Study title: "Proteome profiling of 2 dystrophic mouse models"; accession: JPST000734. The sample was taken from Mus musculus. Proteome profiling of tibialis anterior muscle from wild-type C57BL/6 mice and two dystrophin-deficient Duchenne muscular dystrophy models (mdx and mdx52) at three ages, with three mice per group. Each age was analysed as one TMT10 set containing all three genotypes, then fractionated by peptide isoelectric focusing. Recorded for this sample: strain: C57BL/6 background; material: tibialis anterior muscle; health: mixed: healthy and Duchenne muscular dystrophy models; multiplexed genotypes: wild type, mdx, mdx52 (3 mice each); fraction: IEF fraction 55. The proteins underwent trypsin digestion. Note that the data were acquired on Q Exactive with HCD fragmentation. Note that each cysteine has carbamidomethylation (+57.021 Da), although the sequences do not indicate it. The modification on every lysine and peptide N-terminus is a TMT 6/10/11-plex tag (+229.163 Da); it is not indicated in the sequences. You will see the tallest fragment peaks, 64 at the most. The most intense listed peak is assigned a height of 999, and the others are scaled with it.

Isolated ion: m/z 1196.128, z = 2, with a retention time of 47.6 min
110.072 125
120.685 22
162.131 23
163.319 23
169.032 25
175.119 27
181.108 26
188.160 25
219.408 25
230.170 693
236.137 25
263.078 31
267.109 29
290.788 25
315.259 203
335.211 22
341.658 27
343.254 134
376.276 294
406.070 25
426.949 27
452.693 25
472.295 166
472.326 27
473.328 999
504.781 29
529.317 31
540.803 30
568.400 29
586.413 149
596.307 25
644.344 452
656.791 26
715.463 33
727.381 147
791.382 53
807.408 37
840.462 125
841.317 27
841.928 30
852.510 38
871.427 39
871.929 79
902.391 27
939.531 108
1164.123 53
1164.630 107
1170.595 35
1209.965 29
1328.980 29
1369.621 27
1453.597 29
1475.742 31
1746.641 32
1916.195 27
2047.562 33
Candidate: IEGDM[Oxidation]IVCAAYAHELPK
Confidence: 0.99
Modifications: oxidation on M5
Formula: C100[13C]8H173N23[15N]2O31S2
Calculated monoisotopic mass: 2390.2380 Da
Intensity explained: 80%
Bond coverage: 9 of 16
Source protein: Large ribosomal subunit protein uL18 (Rpl5, P47962)
Location: 69-85
Protein's organism: Mus musculus
Observed mass: 2390.241 Da
Fragment assignments: 376.28 [y1] | 473.33 [y2] | 586.41 [y3] | 852.51 [y5] | 343.25 [b1] | 472.30 [b2] | 529.32 [b3] | 644.34 [b4] | 791.38 [b5] | 568.40 [y3-H2O] | 727.38 [b5-CH4SO] | 840.46 [b6-CH4SO] | 939.53 [b7-CH4SO] | 1170.60 [b9-CH4SO] | 1475.74 [b12-CH4SO] | 315.26 [a1] | 1164.12 [parent-CH4SO^2] | 267.11 [internal HE] | 110.07 [H immonium] | 230.17 [whole tag] | 1164.63 [parent-CH4SO^2 isotope]